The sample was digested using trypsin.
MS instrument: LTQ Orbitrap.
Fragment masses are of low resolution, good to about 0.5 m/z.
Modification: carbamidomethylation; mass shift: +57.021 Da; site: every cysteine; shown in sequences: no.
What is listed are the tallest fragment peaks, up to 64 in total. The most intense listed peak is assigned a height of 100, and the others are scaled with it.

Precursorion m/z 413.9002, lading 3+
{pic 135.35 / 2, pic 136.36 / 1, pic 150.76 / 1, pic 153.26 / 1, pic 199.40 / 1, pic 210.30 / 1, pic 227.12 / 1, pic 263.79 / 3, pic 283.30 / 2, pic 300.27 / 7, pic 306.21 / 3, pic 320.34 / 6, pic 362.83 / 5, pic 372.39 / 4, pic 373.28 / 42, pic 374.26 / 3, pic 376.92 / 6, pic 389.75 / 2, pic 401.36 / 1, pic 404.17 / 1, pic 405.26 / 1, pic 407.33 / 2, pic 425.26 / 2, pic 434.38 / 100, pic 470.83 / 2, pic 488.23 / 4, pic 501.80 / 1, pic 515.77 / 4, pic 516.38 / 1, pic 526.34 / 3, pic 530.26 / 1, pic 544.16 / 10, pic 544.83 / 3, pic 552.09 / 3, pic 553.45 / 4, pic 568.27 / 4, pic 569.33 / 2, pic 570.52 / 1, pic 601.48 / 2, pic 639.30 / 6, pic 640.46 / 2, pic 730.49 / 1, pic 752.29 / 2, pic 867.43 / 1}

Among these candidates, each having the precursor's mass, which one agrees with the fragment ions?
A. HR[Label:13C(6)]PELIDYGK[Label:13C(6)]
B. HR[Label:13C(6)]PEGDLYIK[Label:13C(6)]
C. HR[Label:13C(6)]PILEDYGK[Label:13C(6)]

A, which is HR[Label:13C(6)]PELIDYGK[Label:13C(6)].

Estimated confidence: very strong, 99%
Identified fragments:
b4++	263.79
b2	300.27
b5++	320.34
y3	373.28
y3 isotope	374.26
b6++	376.92
b7++	434.38
y8++	470.83
y4	488.23
b8++	515.77
b4	526.34
b9++	544.16
y9++	552.09
b5	639.30
b5 isotope	640.46